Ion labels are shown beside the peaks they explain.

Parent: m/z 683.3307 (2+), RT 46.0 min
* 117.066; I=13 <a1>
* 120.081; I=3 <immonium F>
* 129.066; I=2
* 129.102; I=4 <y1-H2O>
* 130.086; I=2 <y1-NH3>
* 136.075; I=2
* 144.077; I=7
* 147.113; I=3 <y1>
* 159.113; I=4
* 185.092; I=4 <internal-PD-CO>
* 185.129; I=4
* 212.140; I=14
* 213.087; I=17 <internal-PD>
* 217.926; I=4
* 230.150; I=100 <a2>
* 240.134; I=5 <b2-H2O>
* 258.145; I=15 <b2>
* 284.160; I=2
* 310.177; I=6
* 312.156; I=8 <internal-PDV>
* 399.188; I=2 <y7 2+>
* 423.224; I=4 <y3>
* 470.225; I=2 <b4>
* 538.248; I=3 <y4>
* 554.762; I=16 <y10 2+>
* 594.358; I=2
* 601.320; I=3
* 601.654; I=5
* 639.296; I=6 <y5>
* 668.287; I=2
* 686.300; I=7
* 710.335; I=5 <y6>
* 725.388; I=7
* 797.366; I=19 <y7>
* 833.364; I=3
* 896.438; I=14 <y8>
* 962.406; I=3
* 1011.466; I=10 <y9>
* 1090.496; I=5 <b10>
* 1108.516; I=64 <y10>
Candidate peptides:
#1 (cam)-SLPDVSATDFEK	0.60

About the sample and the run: Material from Homo sapiens was analysed. Protein cleavage by trypsin. MS instrument: Q Exactive | fragmentation: HCD.